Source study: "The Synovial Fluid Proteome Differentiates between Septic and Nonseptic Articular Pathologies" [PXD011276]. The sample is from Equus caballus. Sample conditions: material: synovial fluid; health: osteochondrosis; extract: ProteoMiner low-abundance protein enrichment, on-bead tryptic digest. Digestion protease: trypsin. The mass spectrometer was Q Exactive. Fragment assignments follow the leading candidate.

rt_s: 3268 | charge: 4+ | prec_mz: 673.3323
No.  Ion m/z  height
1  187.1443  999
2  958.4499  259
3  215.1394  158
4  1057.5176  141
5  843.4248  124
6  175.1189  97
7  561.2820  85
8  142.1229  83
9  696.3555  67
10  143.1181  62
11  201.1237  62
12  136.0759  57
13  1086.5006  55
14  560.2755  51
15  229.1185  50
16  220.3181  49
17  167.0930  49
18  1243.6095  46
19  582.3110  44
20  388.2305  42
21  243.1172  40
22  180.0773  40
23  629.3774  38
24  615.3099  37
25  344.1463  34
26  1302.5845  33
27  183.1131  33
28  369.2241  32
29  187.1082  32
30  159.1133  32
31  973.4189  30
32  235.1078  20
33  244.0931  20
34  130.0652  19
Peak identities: y(1) +R = 175.1189, y(3) +NV = 388.2305, y(4) +H[Carbamidomethyl] = 582.3110, y(5) +N = 696.3555, y(6) +F = 843.4248, y(7) +D = 958.4499, y(8) +V = 1057.5176, y(10) +SV = 1243.6095, b(2) +TI = 215.1394, a(2) = 187.1443, int SV-CO = 159.1133, int SV = 187.1082, int LD-CO = 201.1237, int LD = 229.1185, int FS = 235.1078, int DQ = 244.0931, int LDD = 344.1463
Suggested sequence: TILDDLRTEDQFSVVDFNH[Carbamidomethyl]NVR
Conf.: about even
Measured neutral mass: 2689.300 Da